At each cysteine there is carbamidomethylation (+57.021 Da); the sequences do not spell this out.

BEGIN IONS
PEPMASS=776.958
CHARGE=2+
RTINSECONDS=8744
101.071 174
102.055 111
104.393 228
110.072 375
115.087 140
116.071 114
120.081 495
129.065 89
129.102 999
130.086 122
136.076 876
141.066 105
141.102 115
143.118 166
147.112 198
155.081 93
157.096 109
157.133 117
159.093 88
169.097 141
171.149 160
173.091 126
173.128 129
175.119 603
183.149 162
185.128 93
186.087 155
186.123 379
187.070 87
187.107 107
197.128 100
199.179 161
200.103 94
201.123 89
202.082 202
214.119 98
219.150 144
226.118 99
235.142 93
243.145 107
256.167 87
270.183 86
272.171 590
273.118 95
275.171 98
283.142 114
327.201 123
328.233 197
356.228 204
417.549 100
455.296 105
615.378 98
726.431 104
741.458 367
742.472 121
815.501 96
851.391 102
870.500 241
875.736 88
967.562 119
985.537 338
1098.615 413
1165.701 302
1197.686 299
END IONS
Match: GKGIVLDEPSVVAIR, secure
Modified residues: none
Molecular formula: C69H121N19O21
Matched intensity: 29%
Bonds covered: 8 of 14
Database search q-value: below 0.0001
Protein: Cell shape-determining protein MreB (mreB, A0ABR4RLT1)
Location: 28-42
Measured neutral mass: 1551.901 Da
Order taken from the database: G1-K2, P9-I14
Ion assignments: 175.119 is y1; 1098.615 is y10; 186.123 is b2; 741.458 is y7; 985.537 is y9; 1197.686 is y11; 870.500 is y8; 356.228 is b4; 328.233 is a4; 169.097 is b2-NH3; 102.055 is imm(E); 243.145 is b3; 455.296 is b5; 226.118 is b3-NH3; 270.183 is GIV internal

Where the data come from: Sample source (organism): Bordetella bronchiseptica. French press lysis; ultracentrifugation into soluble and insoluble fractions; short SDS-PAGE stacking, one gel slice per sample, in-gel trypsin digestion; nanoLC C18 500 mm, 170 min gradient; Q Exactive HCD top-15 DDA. Recorded for this sample: material: cells; medium: Stainer-Scholte medium. Protease for the digest: trypsin. Source instrument: Q Exactive.